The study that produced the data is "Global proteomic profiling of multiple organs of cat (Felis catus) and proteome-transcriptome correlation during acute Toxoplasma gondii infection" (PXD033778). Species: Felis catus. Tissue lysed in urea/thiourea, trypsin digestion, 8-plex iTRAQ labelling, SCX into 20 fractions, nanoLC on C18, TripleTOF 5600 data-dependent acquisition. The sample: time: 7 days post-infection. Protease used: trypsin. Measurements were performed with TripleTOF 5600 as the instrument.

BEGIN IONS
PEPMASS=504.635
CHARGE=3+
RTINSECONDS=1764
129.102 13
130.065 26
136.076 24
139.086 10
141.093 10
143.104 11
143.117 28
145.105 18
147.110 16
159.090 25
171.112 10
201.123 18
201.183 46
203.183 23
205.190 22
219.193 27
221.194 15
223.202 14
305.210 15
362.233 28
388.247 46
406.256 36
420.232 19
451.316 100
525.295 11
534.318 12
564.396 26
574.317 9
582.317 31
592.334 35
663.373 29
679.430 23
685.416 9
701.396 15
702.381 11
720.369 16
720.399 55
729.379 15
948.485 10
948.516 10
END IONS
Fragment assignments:
| m/z | ion |
|---|---|
| 451.316 | y1 |
| 564.396 | y2 |
| 679.430 | y3 |
| 406.256 | b1 |
| 592.334 | b2 |
| 663.373 | b3 |
| 720.399 | b4 |
| 948.516 | b6 |
| 388.247 | y4-NH3++ |
| 702.381 | b4-H2O |
| 143.117 | GI-CO internal |
| 171.112 | GI internal |
| 159.090 | immonium W |
| 305.210 | intact tag |
Suggested sequence: [iTRAQ8plex]-TWAGIDLK[iTRAQ8plex] [0.99]
Modified residues: an iTRAQ 8-plex tag on the N-terminus and an iTRAQ 8-plex tag on K8
Bonds covered: 7 of 7
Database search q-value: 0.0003
From protein: Serine peptidase inhibitor, Kunitz type 1 (SPINT1, A0ABI7XHJ0)
Protein's organism: Felis catus
Measured neutral mass: 1510.883 Da